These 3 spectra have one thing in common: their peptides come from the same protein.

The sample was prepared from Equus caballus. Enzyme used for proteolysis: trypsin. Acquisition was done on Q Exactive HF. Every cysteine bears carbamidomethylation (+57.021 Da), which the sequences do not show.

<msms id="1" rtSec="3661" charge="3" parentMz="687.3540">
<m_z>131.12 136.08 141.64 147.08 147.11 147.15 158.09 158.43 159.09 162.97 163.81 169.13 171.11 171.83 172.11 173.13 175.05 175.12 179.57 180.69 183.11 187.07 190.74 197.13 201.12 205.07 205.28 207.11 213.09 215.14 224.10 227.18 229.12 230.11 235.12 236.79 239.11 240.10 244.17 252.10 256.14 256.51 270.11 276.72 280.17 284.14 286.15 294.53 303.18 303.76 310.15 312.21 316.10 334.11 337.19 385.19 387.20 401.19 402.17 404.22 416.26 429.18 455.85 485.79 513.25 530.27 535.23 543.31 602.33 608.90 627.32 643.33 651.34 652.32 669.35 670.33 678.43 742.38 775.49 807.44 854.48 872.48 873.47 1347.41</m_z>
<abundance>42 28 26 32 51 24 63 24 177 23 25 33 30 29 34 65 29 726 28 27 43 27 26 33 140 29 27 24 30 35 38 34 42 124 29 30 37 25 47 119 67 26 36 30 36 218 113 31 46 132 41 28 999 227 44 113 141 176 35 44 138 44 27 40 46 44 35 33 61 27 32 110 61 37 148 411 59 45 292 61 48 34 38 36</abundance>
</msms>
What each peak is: {"175.12": "y1+ +R", "303.18": "y2+ +Q", "416.26": "y3+ +L", "602.33": "y5+ +GE", "485.79": "y8++ +VLR", "543.31": "y9++ +D", "651.34": "y11++ +TD", "807.44": "y14++ +LQA", "187.07": "b2+ +EG", "334.11": "b3+ +M(ox)", "158.09": "y1-NH3+", "286.15": "y2-NH3+", "854.48": "y7-NH3+", "742.38": "y13-NH3++", "270.11": "b3-CH4SO+", "316.10": "b3-H2O+", "429.18": "b4-H2O+", "205.07": "int. GM(ox)", "227.18": "int. LL"}
Sequence: EGM(ox)LLQATDDVLRGELQR [high]

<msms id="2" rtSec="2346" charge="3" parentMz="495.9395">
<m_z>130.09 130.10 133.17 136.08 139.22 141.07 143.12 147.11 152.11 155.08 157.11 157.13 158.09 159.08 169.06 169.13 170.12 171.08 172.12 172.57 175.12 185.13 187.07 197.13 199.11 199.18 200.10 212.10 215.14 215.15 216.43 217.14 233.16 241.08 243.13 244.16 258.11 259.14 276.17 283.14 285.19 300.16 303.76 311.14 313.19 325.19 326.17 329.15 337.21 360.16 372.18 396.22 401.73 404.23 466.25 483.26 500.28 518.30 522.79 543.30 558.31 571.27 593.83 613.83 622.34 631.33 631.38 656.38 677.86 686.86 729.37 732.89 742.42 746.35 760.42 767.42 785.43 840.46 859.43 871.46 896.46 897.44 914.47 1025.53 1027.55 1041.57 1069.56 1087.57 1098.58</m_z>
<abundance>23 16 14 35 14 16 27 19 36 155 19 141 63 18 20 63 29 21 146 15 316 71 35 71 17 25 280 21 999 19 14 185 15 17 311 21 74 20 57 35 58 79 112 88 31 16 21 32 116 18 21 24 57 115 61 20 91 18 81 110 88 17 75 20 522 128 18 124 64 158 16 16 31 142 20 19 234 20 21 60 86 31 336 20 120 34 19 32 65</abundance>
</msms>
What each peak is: {"175.12": "y1+ +R", "276.17": "y2+ +T", "404.23": "y3+ +Q", "337.21": "y5++ +LR", "401.73": "y6++ +E", "466.25": "y7++ +E", "522.79": "y8++ +L", "558.31": "y9++ +A", "593.83": "y10++ +A", "396.22": "y10+++", "622.34": "y11++ +G", "686.86": "y12++ +E", "243.13": "b2+ +LE", "300.16": "b3+ +G", "157.11": "y1-H2O+", "158.09": "y1-NH3+", "259.14": "y2-NH3+", "543.30": "y4-NH3+", "656.38": "y5-NH3+", "785.43": "y6-NH3+", "914.47": "y7-NH3+", "1027.55": "y8-NH3+", "1098.58": "y9-NH3+", "613.83": "y11-NH3++", "677.86": "y12-H2O++", "215.14": "a2+", "157.13": "int. AL-CO", "159.08": "int. EG-CO", "169.06": "int. EG-H2O", "185.13": "int. AL", "187.07": "int. EG", "200.10": "int. GAA", "258.11": "int. EGA", "313.19": "int. GAAL", "329.15": "int. EGAA", "372.18": "int. LEE"}
Sequence: LEGAALEELRQTR [high]

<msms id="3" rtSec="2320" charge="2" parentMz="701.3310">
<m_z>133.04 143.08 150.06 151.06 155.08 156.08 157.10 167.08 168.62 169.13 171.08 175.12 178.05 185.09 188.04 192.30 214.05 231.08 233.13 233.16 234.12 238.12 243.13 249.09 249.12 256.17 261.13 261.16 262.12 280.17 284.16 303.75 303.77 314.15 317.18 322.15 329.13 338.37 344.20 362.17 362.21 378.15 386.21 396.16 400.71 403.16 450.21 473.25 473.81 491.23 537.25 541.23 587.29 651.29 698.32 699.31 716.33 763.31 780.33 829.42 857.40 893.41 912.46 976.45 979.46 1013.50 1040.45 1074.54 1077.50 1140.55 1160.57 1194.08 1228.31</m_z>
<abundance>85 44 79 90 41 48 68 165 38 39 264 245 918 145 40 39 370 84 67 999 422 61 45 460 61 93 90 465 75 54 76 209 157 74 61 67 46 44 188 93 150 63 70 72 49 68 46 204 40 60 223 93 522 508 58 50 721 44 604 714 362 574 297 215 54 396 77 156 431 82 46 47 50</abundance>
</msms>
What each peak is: {"175.12": "y1+ +R", "322.15": "y2+ +M(ox)", "450.21": "y3+ +Q", "537.25": "y4+ +S", "651.29": "y5+ +N", "780.33": "y6+ +E", "893.41": "y7+ +L", "1040.45": "y8+ +M(ox)", "261.16": "b2+ +LF", "362.21": "b3+ +T", "386.21": "y3-CH4SO+", "473.25": "y4-CH4SO+", "587.29": "y5-CH4SO+", "716.33": "y6-CH4SO+", "763.31": "y6-NH3+", "829.42": "y7-CH4SO+", "976.45": "y8-CH4SO+", "1077.50": "y9-CH4SO+", "344.20": "b3-H2O+", "491.23": "b4-H2O+", "233.16": "a2+", "362.17": "int. TM(ox)L", "378.15": "int. FTM(ox)-H2O", "396.16": "int. FTM(ox)"}
Sequence: LFTM(ox)LENSQM(ox)R [high]

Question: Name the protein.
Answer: Pentraxin-related protein PTX3 (PTX3, A0A3Q2LN10).

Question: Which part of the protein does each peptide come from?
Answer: LFTMLENSQMR (59-69), EGMLLQATDDVLRGELQR (70-87), LEGAALEELRQTR (134-146).

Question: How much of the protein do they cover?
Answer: 42 of 391 residues covered (11%).